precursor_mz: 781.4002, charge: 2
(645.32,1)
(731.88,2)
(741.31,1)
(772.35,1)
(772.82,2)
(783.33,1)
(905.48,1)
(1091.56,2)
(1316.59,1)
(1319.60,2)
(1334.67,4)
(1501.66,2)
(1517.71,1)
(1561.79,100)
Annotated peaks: [(645.32, "y7"), (905.48, "y9"), (1091.56, "y11"), (1334.67, "y13"), (731.88, "y14²⁺"), (1561.79, "precursor")]
Best match: VQDKGEFLAEGGGVR - 0.90
Molecular formula: C67H108N20O23
Theoretical neutral mass: 1560.7896 Da
Precursor mass error: -2.4 ppm
Share of listed intensity explained: 90%
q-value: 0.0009
Observed mass: 1560.786 Da
Order taken from the database: D3-K4, G5-E6, F7-L8, A9-R15

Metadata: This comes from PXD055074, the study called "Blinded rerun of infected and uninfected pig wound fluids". Sample from Sus scrofa domesticus. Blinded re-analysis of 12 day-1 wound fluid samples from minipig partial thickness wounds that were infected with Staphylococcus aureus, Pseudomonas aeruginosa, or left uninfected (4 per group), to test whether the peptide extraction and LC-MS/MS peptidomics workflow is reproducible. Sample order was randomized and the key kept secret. The sample: material: wound fluid from dressing; time: 24 hours post infection (day 1); extract: endogenous peptides (30 kDa filtrate). Protein digestion was performed with trypsin. Spectra from timsTOF HT.